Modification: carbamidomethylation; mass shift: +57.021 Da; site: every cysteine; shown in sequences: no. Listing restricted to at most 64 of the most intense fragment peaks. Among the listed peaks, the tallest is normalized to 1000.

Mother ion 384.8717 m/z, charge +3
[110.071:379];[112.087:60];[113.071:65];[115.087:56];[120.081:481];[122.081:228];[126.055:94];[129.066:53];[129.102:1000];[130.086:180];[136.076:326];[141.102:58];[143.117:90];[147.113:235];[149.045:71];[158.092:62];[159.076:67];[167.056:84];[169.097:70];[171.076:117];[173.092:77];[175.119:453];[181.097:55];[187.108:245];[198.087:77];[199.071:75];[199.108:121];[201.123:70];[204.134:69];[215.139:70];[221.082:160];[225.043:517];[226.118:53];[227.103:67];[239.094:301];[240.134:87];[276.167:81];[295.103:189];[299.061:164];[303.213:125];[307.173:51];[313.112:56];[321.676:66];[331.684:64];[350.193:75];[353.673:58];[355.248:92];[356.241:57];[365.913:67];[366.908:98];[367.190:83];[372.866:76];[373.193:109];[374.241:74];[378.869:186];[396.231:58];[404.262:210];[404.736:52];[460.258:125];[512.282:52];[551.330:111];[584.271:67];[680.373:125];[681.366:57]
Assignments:
  112.087 Imm-R-NH3
  120.081 Imm-F
  158.092 y1-NH3
  175.119 y1
  199.071 b2-H2O
  276.167 y4 2+
  303.213 y2
  331.684 y5-H2O 2+
  378.869 parent-H2O 3+
  404.262 y3
  404.736 y6 2+
  460.258 y7-NH3 2+
  512.282 y8 2+
  551.330 y4
  584.271 b5-H2O
  680.373 y5
Peptide call: ESQKEFTKR 99%
Mods: none | Calculated mass: 1151.5935 Da | Error: -0.2 ppm | Explained intensity: 26% | Bonds covered: 7 of 8 | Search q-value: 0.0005 | Measured neutral mass: 1151.593 Da | Order not fixed by the main ion series: S2-Q3

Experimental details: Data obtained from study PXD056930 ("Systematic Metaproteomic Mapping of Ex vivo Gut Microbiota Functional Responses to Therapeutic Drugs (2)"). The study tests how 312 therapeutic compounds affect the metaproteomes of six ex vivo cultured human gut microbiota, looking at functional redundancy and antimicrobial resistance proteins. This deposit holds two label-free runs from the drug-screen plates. Sample details: organism: human gut metagenome; material: feces (ex vivo cultured gut microbiota). Protease for the digest: trypsin. Acquisition: HCD on Orbitrap Exploris 480.